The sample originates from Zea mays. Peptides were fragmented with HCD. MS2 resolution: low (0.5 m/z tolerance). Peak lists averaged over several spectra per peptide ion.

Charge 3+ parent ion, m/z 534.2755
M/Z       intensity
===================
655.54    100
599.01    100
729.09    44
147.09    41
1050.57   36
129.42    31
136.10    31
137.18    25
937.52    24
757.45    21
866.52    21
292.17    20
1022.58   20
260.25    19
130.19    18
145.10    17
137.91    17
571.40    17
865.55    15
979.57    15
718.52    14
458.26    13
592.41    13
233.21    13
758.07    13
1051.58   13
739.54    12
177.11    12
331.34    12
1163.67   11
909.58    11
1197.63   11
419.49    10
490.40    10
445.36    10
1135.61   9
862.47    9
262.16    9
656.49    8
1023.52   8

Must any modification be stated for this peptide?
Modifications to report: none.

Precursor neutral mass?
By the relation M = (m/z − 1.00728) × 3, M is 1599.805 Da.

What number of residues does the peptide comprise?
14 residues long.

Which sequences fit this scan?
{"SGFLGREDFFNALK": "very high, 99%"}

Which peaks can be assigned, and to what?
655.54 is y11++, 599.01 is y10++, 729.09 is y12++, 147.09 is y1, 757.45 is y13++, 292.17 is b3, 260.25 is y2, 145.10 is b2, 592.41 is y5, 739.54 is y6, 331.34 is y3, 445.36 is y4, 862.47 is b8

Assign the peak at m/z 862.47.
Peak m/z 862.47 -> b8: the first 8 residues (SGFLGRED), charge 1+.

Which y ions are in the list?
y1, y2, y3, y4, y5, y6, y10, y11, y12 and y13.

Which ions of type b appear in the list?
b2, b3 and b8.